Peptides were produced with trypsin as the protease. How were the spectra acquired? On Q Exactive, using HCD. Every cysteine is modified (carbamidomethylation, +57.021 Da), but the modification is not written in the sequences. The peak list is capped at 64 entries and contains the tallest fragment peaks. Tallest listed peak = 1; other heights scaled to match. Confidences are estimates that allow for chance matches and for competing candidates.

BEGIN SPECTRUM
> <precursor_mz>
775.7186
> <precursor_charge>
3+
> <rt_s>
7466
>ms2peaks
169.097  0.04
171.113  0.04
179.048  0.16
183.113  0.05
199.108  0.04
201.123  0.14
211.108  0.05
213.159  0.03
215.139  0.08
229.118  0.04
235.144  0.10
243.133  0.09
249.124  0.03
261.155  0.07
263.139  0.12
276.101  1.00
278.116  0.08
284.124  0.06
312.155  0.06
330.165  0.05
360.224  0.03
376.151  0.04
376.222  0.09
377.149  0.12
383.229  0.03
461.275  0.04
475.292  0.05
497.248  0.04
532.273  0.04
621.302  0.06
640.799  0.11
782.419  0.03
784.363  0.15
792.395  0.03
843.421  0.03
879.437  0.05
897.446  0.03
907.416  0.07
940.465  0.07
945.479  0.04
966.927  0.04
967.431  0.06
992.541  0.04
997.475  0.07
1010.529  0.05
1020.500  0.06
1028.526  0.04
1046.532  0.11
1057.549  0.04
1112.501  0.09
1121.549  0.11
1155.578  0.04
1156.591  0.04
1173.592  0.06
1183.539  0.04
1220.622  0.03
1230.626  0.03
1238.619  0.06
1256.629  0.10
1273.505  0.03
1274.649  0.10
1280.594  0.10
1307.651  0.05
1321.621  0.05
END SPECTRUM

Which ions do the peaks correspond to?
261.155 y3 +GGK, 360.224 y4 +V, 461.275 y5 +T, 621.302 y6 +C, 784.363 y7 +Y, 997.475 y10 +GGV, 1112.501 y11 +D, 1183.539 y12 +A, 1280.594 y13 +P, 640.799 y13++, 263.139 b2 +YV, 376.222 b3 +L, 475.292 b4 +V, 235.144 a2, 284.124 int PAD

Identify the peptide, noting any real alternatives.
YVLVVEGSPTPADGGVYCTVGGK (confidence 0.99)

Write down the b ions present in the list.
b2, b3 and b4.

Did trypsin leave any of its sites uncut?
Missed sites: 0.

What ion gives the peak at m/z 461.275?
The m/z 461.275 peak is y5, meaning the last 5 residues (TVGGK), charge 1+.

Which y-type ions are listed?
y3, y4, y5, y6, y7, y10, y11, y12 and y13.